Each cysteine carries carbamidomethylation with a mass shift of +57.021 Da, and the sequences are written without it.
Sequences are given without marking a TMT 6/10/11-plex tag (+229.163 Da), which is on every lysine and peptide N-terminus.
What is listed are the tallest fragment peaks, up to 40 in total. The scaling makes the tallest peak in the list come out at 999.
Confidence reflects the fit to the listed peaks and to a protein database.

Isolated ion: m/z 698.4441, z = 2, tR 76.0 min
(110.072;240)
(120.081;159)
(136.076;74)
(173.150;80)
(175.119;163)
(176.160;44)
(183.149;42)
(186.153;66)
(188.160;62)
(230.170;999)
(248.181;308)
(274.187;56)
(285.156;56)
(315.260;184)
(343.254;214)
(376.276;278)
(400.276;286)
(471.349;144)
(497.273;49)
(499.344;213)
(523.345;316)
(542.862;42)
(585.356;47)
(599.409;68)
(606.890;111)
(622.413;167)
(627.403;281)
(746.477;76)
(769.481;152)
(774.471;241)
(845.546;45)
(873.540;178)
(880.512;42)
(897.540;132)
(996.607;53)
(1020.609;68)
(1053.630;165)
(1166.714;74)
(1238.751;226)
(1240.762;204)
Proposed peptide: LGVQFVFK - firm, 99%
PTMs: only the fixed ones
Theoretical neutral mass: 1394.8692 Da
Precursor error: +3.2 ppm
Matched intensity: 71%
Bond coverage: 7 of 7
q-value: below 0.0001
Matched peaks:
120.08 → imm(F)
230.17 → tag ion
285.16 → GVQ internal
315.26 → a1
343.25 → b1
376.28 → y1
400.28 → b2
471.35 → a3
499.34 → b3
523.35 → y2
599.41 → a4
622.41 → y3
627.40 → b4
746.48 → a5
769.48 → y4
774.47 → b5
845.55 → a6
873.54 → b6
880.51 → y5-17
897.54 → y5
996.61 → y6
1020.61 → b7
1053.63 → y7

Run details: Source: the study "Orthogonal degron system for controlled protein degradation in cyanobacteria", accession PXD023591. Sample source (organism): Synechococcus elongatus PCC 7942 = FACHB-805. The study installs and optimizes an orthogonal degron system for inducible, controlled protein degradation in the cyanobacterium Synechococcus elongatus PCC 7942. Proteome-wide effects were assessed by TMT-labelled quantitative proteomics comparing uninduced cultures with cultures induced for 2 h and 4 h, three replicates each, all multiplexed in one run. Acetone precipitation, TFE-assisted reduction/alkylation, trypsin/LysC digestion, C18 StageTip cleanup, TMT labelling and pooling; nanoLC C18 125-min gradient on Q Exactive HF-X, top-15 HCD DDA. The sample: strain: PCC 7942; method: TMT labelling, nanoLC-MS/MS Q Exactive HF-X, HCD DDA; mixed conditions: uninduced, 2 h induced, 4 h induced degron system (3 replicates each). enzyme=trypsin.